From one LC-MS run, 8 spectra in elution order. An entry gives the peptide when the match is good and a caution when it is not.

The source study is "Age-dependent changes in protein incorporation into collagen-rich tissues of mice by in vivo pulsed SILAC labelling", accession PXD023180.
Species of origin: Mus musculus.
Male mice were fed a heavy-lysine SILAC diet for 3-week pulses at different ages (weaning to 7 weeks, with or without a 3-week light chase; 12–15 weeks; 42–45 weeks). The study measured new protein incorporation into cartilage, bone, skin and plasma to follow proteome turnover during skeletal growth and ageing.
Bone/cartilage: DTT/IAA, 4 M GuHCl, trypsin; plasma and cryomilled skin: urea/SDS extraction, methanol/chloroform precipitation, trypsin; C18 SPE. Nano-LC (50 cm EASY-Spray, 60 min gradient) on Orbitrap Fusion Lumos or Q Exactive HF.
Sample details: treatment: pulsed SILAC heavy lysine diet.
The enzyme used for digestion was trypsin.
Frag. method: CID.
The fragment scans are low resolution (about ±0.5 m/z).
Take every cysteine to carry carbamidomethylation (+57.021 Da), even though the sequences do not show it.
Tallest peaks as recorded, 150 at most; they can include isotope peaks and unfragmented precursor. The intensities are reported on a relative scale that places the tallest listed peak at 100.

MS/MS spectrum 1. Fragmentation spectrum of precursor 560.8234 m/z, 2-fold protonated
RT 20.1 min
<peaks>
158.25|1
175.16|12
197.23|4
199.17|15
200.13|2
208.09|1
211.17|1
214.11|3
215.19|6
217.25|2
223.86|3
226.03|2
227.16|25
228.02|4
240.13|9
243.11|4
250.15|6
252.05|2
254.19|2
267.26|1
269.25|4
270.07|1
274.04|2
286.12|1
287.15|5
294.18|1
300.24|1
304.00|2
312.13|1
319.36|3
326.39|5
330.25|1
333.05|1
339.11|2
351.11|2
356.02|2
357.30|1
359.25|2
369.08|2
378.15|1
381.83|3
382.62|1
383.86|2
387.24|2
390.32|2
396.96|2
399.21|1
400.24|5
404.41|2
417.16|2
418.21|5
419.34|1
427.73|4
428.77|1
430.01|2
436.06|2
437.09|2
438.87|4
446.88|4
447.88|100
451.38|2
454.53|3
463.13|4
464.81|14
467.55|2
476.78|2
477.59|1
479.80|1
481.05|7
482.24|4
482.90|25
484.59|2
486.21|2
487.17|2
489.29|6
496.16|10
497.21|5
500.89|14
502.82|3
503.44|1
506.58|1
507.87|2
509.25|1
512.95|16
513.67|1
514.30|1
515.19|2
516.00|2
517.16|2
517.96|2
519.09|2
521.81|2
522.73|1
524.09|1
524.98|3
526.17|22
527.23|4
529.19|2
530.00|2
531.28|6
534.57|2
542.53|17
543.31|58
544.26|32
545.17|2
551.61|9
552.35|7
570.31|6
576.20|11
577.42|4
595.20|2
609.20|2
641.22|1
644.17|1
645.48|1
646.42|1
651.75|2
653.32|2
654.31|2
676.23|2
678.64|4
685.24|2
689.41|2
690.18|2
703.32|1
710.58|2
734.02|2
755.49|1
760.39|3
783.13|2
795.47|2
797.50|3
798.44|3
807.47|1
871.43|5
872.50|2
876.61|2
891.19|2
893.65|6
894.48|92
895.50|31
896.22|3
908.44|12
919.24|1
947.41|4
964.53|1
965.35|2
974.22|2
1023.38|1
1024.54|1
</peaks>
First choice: PEPSK[Label:13C(6)]SAPAPK[Label:13C(6)] - 99%
Molecular formula: C37[13C]12H81N13O16 | Monoisotopic mass: 1119.6327 Da | Precursor mass error: -0.4 ppm | Share of listed intensity explained: 37% | Bond coverage: 6 of 10 | From protein: Histone H2B type 1-B (H2bc3, Q64475) | Species: Mus musculus | Precursor neutral mass: 1119.632 Da
Peak labels:
  199.17 a2
  227.16 b2
  250.15 y2
  400.24 y4-H2O
  418.21 y4
  419.34 y4 13C
  447.88 y9++
  489.29 y5
  551.61 prec-H2O++
  576.20 y6
  797.50 y8
  871.43 b9
  872.50 b9 13C
  894.48 y9
  895.50 y9 13C

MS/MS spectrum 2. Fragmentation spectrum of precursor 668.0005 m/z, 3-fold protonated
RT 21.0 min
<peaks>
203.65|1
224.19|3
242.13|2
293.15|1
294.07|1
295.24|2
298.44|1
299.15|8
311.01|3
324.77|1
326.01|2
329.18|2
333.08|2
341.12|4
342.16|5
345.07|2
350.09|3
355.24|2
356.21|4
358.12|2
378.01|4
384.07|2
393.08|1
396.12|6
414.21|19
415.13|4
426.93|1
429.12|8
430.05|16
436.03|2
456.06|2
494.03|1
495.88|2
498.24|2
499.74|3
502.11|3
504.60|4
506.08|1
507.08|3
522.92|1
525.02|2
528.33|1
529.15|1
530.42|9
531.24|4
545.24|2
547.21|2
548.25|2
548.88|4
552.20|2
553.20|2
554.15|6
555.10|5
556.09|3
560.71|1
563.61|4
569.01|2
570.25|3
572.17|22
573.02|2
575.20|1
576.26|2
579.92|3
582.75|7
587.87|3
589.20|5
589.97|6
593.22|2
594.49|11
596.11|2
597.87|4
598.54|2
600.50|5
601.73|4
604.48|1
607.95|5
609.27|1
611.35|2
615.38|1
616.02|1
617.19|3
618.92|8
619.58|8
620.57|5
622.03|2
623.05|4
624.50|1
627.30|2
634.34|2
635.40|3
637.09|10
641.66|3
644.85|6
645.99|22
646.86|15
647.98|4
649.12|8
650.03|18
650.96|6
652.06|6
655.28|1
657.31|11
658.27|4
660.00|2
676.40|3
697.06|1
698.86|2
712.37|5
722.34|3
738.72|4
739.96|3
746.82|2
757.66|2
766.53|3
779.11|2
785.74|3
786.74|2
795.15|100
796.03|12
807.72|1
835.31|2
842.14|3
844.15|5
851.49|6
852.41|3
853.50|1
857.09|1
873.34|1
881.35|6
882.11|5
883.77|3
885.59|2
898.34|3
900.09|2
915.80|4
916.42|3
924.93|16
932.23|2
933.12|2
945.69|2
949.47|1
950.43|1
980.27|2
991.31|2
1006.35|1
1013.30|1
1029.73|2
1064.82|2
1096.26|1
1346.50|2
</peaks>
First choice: unidentified
Precursor neutral mass: 2000.980 Da

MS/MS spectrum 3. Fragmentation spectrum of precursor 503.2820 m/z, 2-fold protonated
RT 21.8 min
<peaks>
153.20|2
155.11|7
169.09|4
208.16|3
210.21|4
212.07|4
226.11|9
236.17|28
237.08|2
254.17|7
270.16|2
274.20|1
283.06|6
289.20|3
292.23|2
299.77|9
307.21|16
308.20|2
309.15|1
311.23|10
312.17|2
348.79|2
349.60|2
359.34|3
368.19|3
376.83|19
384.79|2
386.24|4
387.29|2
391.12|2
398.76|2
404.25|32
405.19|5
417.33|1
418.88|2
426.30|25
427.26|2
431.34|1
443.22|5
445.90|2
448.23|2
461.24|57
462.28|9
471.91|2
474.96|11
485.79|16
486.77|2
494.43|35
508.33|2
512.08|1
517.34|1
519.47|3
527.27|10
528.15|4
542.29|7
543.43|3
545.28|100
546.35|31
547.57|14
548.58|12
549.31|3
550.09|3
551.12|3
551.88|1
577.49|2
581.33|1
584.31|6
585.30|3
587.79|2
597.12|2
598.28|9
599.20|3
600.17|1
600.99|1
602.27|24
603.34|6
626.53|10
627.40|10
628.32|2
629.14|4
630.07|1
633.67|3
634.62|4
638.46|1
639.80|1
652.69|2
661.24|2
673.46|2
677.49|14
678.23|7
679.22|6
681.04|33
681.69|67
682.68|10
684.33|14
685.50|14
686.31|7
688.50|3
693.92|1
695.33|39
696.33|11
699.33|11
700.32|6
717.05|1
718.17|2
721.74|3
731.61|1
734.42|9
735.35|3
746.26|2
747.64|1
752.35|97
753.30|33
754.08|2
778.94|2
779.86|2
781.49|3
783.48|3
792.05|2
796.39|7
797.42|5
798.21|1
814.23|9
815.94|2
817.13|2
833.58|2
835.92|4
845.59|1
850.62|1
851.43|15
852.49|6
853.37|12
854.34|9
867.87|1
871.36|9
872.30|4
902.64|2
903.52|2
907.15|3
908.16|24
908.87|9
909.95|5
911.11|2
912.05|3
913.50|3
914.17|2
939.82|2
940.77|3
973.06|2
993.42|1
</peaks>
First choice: GPVGPHGPPGK[Label:13C(6)] - 99%
Molecular formula: C39[13C]6H70N14O12 | Monoisotopic mass: 1004.5499 Da | Precursor mass error: -0.4 ppm | Share of listed intensity explained: 59% | Bond coverage: 10 of 10 | From protein: Collagen alpha-1(III) chain (Col3a1, P08121) | Species: Mus musculus | Precursor neutral mass: 1004.549 Da
Peak labels:
  153.20 y1
  155.11 b2
  210.21 y2
  226.11 a3
  236.17 b3-H2O
  254.17 b3
  283.06 a4
  289.20 y3-H2O
  299.77 y6++
  307.21 y3
  311.23 b4
  376.83 y8++
  386.24 y4-H2O
  404.25 y4
  405.19 y4 13C
  426.30 y9++
  461.24 y5
  462.28 y5 13C
  474.96 y10++
  494.43 prec-H2O++
  527.27 b6-H2O
  528.15 b6-H2O 13C
  545.28 b6
  546.35 b6 13C
  584.31 b7-H2O
  598.28 y6
  599.20 y6 13C
  602.27 b7
  603.34 b7 13C
  695.33 y7
  696.33 y7 13C
  699.33 b8
  700.32 b8 13C
  752.35 y8
  753.30 y8 13C
  796.39 b9
  797.42 b9 13C
  851.43 y9
  852.49 y9 13C
  853.37 b10

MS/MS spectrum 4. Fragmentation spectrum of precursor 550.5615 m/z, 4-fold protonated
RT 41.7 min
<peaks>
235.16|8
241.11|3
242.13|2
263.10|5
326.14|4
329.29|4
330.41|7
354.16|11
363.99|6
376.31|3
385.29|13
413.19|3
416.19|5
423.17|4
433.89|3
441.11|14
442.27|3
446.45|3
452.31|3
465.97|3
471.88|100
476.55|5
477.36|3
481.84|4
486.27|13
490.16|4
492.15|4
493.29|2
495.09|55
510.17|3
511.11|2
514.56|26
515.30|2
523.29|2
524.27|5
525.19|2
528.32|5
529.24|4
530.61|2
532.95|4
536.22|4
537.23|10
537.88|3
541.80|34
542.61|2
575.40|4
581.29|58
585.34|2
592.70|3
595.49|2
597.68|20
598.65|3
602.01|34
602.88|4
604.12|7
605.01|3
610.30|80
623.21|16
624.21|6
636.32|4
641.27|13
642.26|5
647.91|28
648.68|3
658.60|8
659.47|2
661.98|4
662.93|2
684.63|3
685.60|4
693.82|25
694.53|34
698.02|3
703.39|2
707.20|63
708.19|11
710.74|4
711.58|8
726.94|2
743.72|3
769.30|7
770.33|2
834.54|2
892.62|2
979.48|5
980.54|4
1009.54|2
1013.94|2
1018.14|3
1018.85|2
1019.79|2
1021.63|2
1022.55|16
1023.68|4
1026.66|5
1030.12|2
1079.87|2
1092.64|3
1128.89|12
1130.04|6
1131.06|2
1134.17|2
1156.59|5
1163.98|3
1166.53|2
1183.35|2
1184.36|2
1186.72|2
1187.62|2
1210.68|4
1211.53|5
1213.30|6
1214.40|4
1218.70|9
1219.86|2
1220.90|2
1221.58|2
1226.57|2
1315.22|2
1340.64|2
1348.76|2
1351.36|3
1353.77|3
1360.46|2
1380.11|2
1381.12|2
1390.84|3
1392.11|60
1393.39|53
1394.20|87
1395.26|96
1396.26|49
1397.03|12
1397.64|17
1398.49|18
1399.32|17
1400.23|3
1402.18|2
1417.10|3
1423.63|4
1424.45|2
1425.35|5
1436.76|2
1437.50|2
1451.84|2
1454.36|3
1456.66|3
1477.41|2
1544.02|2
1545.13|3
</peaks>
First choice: unassigned
Precursor neutral mass: 2198.217 Da

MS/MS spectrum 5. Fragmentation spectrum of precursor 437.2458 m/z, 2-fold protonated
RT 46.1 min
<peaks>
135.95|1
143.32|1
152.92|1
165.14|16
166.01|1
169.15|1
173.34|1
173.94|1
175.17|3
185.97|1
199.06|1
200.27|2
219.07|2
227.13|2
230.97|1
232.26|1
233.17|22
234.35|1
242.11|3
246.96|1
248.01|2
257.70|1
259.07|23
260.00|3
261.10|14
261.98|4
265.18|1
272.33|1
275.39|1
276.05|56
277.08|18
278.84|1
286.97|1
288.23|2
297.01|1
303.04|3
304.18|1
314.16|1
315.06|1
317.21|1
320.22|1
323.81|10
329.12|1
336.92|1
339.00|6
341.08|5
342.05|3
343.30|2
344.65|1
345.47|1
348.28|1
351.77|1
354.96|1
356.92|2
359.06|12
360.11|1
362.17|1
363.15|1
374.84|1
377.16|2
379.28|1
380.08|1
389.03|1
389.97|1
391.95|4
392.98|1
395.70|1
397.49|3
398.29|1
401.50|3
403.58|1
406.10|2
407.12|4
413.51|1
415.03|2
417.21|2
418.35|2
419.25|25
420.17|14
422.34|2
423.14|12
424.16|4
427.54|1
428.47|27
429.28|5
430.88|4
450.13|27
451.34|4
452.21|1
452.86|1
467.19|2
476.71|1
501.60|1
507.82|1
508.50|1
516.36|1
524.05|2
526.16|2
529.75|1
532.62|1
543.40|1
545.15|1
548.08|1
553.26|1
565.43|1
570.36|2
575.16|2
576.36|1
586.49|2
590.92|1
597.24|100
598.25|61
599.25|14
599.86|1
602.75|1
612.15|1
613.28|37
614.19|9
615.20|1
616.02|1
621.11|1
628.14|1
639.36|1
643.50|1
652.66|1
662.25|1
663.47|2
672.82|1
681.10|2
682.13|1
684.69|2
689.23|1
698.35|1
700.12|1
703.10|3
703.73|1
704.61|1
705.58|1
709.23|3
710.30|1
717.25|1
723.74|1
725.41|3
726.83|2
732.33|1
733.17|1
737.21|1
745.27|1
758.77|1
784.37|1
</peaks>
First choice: FLSEMLK[Label:13C(6)] - 55% or anything else - 45%
Precursor neutral mass: 872.477 Da
Peak labels:
  233.17 a2
  261.10 b2
  428.47 prec-H2O++
  613.28 y5
  614.19 y5 13C

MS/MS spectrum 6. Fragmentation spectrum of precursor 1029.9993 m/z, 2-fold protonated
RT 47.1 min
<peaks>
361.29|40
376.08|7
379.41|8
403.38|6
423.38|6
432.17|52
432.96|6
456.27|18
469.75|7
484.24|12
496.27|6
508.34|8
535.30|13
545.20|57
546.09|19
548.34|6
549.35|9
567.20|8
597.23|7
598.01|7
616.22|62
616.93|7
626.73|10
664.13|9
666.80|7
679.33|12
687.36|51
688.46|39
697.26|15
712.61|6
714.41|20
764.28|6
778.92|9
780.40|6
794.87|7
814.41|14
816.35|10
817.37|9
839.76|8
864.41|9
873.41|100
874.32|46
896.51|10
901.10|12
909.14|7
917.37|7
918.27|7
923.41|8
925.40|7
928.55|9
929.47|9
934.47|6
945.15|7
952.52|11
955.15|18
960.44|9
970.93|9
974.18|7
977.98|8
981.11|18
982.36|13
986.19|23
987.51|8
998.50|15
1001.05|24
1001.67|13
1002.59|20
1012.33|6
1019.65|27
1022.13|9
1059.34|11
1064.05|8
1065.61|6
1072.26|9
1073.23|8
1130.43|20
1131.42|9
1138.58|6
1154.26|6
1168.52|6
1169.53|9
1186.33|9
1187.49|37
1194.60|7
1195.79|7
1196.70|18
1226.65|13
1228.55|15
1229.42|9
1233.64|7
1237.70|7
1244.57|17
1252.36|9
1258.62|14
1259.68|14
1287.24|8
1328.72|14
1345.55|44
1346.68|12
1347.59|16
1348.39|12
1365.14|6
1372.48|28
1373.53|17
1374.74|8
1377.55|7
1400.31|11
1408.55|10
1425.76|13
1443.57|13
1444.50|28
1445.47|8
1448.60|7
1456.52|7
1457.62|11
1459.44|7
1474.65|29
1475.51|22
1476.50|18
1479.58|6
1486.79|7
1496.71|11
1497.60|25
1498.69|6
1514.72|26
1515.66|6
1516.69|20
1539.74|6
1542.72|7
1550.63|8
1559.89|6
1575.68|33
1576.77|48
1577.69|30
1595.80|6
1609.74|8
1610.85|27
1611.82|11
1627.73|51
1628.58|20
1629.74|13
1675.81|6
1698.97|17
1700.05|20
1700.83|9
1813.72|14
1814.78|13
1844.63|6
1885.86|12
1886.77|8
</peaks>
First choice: LEAAVTQSEQ[Deamidated]QGEAALADAR - 35% or LEAAVTQ[Deamidated]SEQQGEAALADAR - 30% or LEAAVTQSEQQ[Deamidated]GEAALADAR - 30%
The doubt is over which residue is modified.
Precursor neutral mass: 2057.984 Da
Peak labels for the leading candidate:
  361.29 y3
  432.17 y4
  456.27 a5
  484.24 b5
  545.20 y5
  546.09 y5 13C
  567.20 b6-H2O
  616.22 y6
  687.36 y7
  816.35 y8
  873.41 y9
  874.32 y9 13C
  929.47 b9
  1130.43 y11
  1131.42 y11 13C
  1168.52 b11-H2O
  1169.53 b11-NH3
  1372.48 b13
  1373.53 b13 13C
  1443.57 b14
  1457.62 y14-NH3
  1474.65 y14
  1475.51 y14 13C
  1496.71 b15-H2O
  1497.60 b15-NH3
  1498.69 b15-NH3 13C
  1514.72 b15
  1515.66 b15 13C
  1575.68 y15
  1609.74 b16-H2O
  1627.73 b16
  1628.58 b16 13C
  1813.72 b18
  1814.78 b18 13C

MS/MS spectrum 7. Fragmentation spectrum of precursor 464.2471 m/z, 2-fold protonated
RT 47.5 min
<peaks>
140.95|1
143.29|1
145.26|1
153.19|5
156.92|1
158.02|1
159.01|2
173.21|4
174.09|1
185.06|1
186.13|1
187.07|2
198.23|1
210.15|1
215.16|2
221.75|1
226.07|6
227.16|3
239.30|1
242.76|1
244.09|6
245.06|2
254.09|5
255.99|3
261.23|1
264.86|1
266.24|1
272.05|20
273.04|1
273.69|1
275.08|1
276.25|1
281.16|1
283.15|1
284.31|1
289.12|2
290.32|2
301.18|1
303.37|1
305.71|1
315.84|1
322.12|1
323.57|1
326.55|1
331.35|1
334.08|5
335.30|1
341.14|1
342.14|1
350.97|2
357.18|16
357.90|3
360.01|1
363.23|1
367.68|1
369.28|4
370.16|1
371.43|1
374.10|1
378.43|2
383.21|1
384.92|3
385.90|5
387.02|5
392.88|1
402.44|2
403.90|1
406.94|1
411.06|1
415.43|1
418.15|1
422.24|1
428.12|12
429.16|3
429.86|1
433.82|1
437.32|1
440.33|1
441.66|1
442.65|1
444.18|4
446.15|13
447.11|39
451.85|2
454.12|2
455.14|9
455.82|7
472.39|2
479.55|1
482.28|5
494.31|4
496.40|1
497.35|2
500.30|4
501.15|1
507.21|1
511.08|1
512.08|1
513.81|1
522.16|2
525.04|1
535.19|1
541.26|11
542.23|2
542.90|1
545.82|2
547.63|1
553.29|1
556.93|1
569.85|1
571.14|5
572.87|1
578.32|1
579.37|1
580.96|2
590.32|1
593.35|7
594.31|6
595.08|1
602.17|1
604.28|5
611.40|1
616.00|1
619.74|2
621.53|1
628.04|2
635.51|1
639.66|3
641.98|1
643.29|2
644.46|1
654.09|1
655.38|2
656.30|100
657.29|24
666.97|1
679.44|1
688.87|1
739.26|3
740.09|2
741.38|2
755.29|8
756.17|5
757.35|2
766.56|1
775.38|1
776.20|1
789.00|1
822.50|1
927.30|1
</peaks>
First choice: DGVDLAGFK[Label:13C(6)] - 99%
Molecular formula: C35[13C]6H64N10O14 | Monoisotopic mass: 926.4805 Da | Precursor mass error: -0.9 ppm | Share of listed intensity explained: 50% | Bond coverage: 6 of 8 | From protein: Collagen alpha-1(XIV) chain (Col14a1, Q80X19) | Species: Mus musculus | Precursor neutral mass: 926.480 Da
Peak labels:
  153.19 y1
  244.09 a3
  254.09 b3-H2O
  272.05 b3
  357.18 y3
  387.02 b4
  428.12 y4
  429.16 y4 13C
  455.14 prec-H2O++
  482.28 b5-H2O
  500.30 b5
  501.15 b5 13C
  541.26 y5
  542.23 y5 13C
  571.14 b6
  656.30 y6
  657.29 y6 13C
  755.29 y7
  756.17 y7 13C

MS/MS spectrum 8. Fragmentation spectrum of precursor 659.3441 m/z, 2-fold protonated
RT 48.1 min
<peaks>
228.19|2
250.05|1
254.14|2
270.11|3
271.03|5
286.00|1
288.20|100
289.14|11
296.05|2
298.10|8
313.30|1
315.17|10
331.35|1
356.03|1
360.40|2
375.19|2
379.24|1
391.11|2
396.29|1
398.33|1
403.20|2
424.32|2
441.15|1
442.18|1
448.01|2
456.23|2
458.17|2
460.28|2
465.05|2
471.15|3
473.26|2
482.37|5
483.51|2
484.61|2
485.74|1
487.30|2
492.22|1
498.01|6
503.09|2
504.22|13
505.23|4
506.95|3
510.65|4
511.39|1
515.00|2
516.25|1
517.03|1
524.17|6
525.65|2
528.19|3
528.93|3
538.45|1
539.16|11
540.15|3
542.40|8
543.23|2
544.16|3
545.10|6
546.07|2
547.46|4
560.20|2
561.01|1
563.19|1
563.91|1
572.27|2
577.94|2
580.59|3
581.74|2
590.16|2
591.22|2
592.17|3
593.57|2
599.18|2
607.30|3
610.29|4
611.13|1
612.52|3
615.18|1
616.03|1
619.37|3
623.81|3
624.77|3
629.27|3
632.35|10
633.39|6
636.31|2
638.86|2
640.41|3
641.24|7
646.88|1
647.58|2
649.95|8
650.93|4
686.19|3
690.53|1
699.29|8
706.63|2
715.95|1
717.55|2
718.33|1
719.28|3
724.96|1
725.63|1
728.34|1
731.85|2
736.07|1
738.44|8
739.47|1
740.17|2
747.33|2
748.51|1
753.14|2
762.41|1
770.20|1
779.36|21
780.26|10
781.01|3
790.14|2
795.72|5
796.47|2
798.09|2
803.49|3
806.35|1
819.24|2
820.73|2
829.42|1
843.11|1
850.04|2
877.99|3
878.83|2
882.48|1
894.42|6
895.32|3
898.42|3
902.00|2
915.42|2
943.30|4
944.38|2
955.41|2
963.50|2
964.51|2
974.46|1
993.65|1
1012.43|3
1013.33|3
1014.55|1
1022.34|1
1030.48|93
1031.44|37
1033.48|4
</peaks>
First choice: SSSR[Label:13C(6)]NIGSSGPEK[Label:13C(6)] - 45% or anything else - 55%
Precursor neutral mass: 1316.674 Da
Peak labels:
  592.17 y6-H2O
  610.29 y6
  611.13 y6 13C
  894.42 y9
  895.32 y9 13C